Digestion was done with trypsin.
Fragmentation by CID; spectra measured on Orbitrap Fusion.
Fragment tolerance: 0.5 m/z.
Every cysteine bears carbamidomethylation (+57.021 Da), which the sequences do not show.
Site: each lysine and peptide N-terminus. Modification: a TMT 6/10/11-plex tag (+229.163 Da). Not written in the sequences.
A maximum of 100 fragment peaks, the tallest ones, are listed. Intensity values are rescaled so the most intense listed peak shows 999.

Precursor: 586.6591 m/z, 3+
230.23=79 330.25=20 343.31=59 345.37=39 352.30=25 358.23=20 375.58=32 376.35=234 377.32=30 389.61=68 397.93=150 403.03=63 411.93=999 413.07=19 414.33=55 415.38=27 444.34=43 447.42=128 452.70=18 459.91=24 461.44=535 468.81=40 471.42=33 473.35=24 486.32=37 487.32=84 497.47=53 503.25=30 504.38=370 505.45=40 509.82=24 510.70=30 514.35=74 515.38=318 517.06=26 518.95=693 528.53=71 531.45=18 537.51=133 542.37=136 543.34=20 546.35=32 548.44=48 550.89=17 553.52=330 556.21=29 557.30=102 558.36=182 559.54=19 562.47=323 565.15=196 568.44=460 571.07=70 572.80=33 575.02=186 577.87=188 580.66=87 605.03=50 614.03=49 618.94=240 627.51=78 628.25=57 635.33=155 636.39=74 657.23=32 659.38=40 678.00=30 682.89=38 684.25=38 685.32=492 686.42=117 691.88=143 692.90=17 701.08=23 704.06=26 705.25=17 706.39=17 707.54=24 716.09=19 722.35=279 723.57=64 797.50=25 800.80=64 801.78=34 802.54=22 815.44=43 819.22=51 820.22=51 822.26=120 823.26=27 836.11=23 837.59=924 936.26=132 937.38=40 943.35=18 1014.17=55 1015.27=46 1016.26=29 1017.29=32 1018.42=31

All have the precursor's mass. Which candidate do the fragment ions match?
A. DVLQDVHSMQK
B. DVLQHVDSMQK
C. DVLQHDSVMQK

B, which is DVLQHVDSMQK.

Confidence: 99%
Peaks accounted for: 411.93 = b_5^2, 837.59 = y_5, 518.95 = b_7^2, 461.44 = b_6^2, 685.32 = b_4, 504.38 = y_2, 553.52 = b_8-H2O^2, 562.47 = b_8^2, 722.35 = y_4, 618.94 = b_9-H2O^2, 376.35 = y_1, 635.33 = y_3, 691.88 = b_10^2, 537.51 = y_7^2, 936.26 = y_6, 822.26 = b_5, 686.42 = b_4 M+1, 557.30 = b_3, 580.66 = prec-H2O^3, 487.32 = y_2-NH3, 636.39 = y_3 M+1, 444.34 = b_2, 937.38 = y_6 M+1, 505.45 = y_2 M+1, 377.32 = y_1 M+1, 823.26 = b_5 M+1